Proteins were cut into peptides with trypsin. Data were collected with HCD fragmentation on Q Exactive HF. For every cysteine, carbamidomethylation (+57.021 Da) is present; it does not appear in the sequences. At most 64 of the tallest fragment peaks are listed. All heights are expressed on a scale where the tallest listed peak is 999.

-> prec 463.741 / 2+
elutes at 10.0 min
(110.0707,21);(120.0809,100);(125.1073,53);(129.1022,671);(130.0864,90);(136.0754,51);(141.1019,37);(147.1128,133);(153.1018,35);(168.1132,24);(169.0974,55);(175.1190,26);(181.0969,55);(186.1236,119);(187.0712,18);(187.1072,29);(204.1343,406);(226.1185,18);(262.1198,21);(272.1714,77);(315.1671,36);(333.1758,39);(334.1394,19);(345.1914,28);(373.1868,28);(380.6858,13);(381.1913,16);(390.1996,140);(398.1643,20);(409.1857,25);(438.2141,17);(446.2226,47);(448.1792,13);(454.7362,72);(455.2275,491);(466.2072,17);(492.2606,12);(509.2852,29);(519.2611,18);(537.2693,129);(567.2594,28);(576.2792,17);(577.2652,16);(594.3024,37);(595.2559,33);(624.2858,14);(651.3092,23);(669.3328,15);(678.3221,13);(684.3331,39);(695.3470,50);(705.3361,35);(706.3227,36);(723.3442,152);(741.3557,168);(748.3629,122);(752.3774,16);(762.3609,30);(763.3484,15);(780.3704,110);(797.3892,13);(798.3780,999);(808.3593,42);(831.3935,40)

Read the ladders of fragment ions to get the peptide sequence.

The precursor ion at m/z 463.741 carries charge 2+, so its neutral mass is 925.467 Da.

From a start of water plus a proton (19.018), the y ions read from the C-terminal end:
y1 147.1128: +128.0950 = K
y2 204.1343: +57.0215 = G
y3 333.1758: +129.0415 = E
y4 390.1996: +57.0238 = G
y5 537.2693: +147.0697 = F
y6 684.3331: +147.0638 = F
y7 741.3557: +57.0226 = G
y8 798.3780: +57.0223 = G
Step from the last y ion to MH+: 128.10 = K

From the N-terminus, the b series, with one proton (1.007) as its origin:
b2 186.1236: +185.1163 = a gap, perhaps G + K
b 594.3024: +408.1788 = a gap, left open
b 723.3442: +129.0418 = E
b 780.3704: +57.0262 = G
How far from the last b ion to MH+ minus water? 128.09 = K

KGGFFGEGK matches; calculated mass 925.466 Da.

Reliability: 99%
Identified fragments:
mz,ion
798.3780,y8
129.1022,y1-H2O
455.2275,parent-NH3(2+)
204.1343,y2
741.3557,y7
723.3442,b7
390.1996,y4
147.1128,y1
537.2693,y5
186.1236,b2
780.3704,b8
120.0809,imm. F
130.0864,y1-NH3
454.7362,parent-H2O(2+)
169.0974,b2-NH3
695.3470,a7
333.1758,y3
684.3331,y6
594.3024,b6
315.1671,y3-H2O
706.3227,b7-NH3
705.3361,b7-H2O
762.3609,b8-H2O
187.1072,y2-NH3
373.1868,b4-NH3
409.1857,internal GGFF
168.1132,b2-H2O
262.1198,internal GGF
334.1394,internal FGE
187.0712,internal GE
226.1185,b3-NH3
752.3774,a8
763.3484,b8-NH3